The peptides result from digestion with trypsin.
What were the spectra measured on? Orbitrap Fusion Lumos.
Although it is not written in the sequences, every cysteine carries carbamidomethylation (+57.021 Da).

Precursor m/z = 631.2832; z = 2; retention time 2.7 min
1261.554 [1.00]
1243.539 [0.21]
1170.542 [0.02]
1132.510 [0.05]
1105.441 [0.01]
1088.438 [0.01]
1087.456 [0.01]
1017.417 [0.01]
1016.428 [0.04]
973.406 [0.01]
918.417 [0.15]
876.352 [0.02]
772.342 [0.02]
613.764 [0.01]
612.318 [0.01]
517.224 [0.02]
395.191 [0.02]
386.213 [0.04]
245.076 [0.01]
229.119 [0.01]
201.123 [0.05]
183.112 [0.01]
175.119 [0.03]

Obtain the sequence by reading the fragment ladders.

Precursor (2+) at m/z 631.2832: neutral mass 1260.552 Da.

y-ion series, C-terminus onward, starting at 19.018 (water plus a proton):
y1 175.119: +156.101 = R
y3 386.213: +211.094 = a gap consistent with N + P
y(n) 918.417: +532.204 = an unread stretch
y(n) 1132.510: +214.093 = a gap consistent with D + V
Delta mass, final y ion to intact peptide (MH+): 129.05 = E

b fragments, read from the N-terminus, starting with one proton (1.007):
b2 229.119: +228.112 = a gap consistent with D + L/I, or E + V, or M + P
b(n) 876.352: +647.233 = an unread stretch
b(n) 973.406: +97.054 = P
b(n) 1087.456: +114.050 = N
(MH+ - H2O) less the final b ion: 156.09 = R

The complement of y 1132.510 lies 99.06 from b 229.119: V
The complement of y 918.417 lies 115.03 from b 229.119: D

From these steps alone: EVD<532.204>PNR.

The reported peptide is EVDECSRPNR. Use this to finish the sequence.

Gap 532.204 -> EC(cam)SR (532.206)
Calculated mass 1260.552 Da; observed 1260.552 Da.

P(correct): 0.99
Labelled peaks: 1261.554 is prec+, 918.417 is y7+, 1132.510 is y9+, 201.123 is a2+, 386.213 is y3+, 1016.428 is y8-NH3+, 175.119 is y1+, 395.191 is y6++, 876.352 is b7+, 772.342 is y6-NH3+, 517.224 is y8++, 612.318 is y5-NH3+, 229.119 is b2+, 973.406 is b8+, 1087.456 is b9+